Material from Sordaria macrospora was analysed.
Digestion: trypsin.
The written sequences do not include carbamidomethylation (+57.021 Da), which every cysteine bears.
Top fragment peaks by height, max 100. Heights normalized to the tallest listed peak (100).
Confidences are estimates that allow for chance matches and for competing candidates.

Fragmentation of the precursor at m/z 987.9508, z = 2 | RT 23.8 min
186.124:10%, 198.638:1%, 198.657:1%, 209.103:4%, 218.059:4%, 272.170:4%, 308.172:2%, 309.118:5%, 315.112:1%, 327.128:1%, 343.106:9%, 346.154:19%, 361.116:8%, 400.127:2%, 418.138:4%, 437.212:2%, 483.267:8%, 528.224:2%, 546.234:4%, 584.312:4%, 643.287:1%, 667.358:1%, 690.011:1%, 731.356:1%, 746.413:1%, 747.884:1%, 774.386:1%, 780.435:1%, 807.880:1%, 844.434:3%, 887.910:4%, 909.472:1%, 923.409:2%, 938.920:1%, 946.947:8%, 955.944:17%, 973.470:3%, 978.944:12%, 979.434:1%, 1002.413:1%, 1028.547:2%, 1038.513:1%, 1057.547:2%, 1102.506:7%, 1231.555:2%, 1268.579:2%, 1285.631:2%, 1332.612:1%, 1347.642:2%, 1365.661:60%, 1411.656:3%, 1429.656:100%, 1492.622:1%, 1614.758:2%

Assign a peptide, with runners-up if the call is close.
EACGKPTEEELM[+15.9949]TPNPR
Probability: 0.99
Runners-up: -

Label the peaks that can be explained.
272.170 y2
483.267 y4
584.312 y5
731.356 y6
844.434 y7
973.470 y8
1102.506 y9
1231.555 y10
1332.612 y11
1429.656 y12
1614.758 y14
807.880 y14++
887.910 y15++
923.409 y16++
361.116 b3
418.138 b4
546.234 b5
643.287 b6
1002.413 b9
1492.622 b13
780.435 y7-CH4SO
909.472 y8-CH4SO
1038.513 y9-CH4SO
1365.661 y12-CH4SO
1411.656 y12-H2O
343.106 b3-H2O
400.127 b4-H2O
528.224 b5-H2O
955.944 prec-CH4SO++
978.944 prec-H2O++
979.434 prec-NH3++
186.124 internal-GK
218.059 internal-CG
346.154 internal-CGK